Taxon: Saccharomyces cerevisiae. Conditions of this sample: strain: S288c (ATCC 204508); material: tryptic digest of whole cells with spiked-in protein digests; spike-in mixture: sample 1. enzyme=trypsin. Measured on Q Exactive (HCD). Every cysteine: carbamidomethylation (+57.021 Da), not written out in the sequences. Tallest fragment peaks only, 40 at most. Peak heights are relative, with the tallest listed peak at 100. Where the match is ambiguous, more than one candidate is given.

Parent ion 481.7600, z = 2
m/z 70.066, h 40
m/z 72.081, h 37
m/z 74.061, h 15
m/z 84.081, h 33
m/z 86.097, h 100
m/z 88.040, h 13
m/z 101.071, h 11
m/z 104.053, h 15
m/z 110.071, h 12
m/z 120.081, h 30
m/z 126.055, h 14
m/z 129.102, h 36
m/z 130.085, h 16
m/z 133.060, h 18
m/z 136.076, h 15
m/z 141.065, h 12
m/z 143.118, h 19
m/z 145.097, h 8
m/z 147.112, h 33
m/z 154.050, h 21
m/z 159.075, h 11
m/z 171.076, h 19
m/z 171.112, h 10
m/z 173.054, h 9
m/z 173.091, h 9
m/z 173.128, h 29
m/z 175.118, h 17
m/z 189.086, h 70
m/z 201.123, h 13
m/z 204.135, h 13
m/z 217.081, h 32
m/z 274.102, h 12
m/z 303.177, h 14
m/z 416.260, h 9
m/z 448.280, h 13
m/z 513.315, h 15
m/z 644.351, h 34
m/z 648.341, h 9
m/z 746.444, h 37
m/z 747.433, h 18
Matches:
* SEGLQSTLK (confidence 99%)
Intensity explained: 46%
Backbone bonds with an ion: 4 of 8
Protein match: Histone acetyltransferase type B subunit 2 (HAT2, P39984)
Protein positions: 149-157
Organism: Saccharomyces cerevisiae
Residues whose order the peaks leave open: S1-E2, L4-Q5, S6-L8
Peaks accounted for:
m/z 70.066, h 40, id unassigned
m/z 72.081, h 37, id unassigned
m/z 74.061, h 15, id imm. T
m/z 84.081, h 33, id imm. K-NH3
m/z 86.097, h 100, id imm. L/I
m/z 88.040, h 13, id unassigned
m/z 101.071, h 11, id imm. Q
m/z 104.053, h 15, id unassigned
m/z 110.071, h 12, id unassigned
m/z 120.081, h 30, id unassigned
m/z 126.055, h 14, id unassigned
m/z 129.102, h 36, id y1-H2O
m/z 130.085, h 16, id y1-NH3
m/z 133.060, h 18, id unassigned
m/z 136.076, h 15, id unassigned
m/z 141.065, h 12, id unassigned
m/z 143.118, h 19, id unassigned
m/z 145.097, h 8, id unassigned
m/z 147.112, h 33, id y1
m/z 154.050, h 21, id unassigned
m/z 159.075, h 11, id unassigned
m/z 171.076, h 19, id unassigned
m/z 171.112, h 10, id unassigned
m/z 173.054, h 9, id unassigned
m/z 173.091, h 9, id unassigned
m/z 173.128, h 29, id unassigned
m/z 175.118, h 17, id unassigned
m/z 189.086, h 70, id a2
m/z 201.123, h 13, id unassigned
m/z 204.135, h 13, id unassigned
m/z 217.081, h 32, id b2
m/z 274.102, h 12, id b3
m/z 303.177, h 14, id unassigned
m/z 416.260, h 9, id unassigned
m/z 448.280, h 13, id y4
m/z 513.315, h 15, id unassigned
m/z 644.351, h 34, id unassigned
m/z 648.341, h 9, id unassigned
m/z 746.444, h 37, id y7
m/z 747.433, h 18, id unassigned